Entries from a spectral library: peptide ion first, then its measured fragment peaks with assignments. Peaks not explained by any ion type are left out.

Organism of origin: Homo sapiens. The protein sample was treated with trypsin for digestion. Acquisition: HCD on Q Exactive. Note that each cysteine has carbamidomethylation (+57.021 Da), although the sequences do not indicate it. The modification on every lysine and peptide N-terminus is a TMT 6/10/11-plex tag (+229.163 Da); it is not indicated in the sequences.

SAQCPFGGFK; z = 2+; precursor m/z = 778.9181
(230.170, 100) "intact tag"; (289.207, 13) "a1"; (317.202, 33) "b1"; (360.244, 17) "a2"; (376.276, 40) "y1"; (388.239, 34) "b2"
(488.305, 15) "a3"; (516.298, 50) "b3"; (523.343, 8) "y2"; (580.366, 12) "y3"; (637.386, 35) "y4"; (648.334, 39) "a4"
(676.330, 32) "b4"; (881.507, 58) "y6"; (977.468, 9) "b7"; (1034.493, 8) "b8"; (1041.540, 13) "y7"; (1240.628, 11) "y9"
Estimated probability: 0.99

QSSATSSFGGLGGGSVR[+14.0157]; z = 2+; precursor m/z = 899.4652
(172.107, 14) "y1-NH3"; (189.134, 58) "y1"; (230.170, 100) "intact tag"; (330.233, 44) "a1"; (358.228, 67) "b1"; (445.260, 40) "b2"
(504.299, 13) "a3"; (532.293, 13) "b3"; (603.329, 13) "b4"; (704.374, 34) "b5"; (773.435, 14) "y9"; (878.439, 13) "b7"
(890.464, 14) "precursor-H2O++"; (1007.522, 13) "y11"; (1139.558, 18) "b10"; (1195.605, 19) "y13"; (1252.639, 15) "b11"; (1440.709, 45) "y16"
Estimated probability: 0.90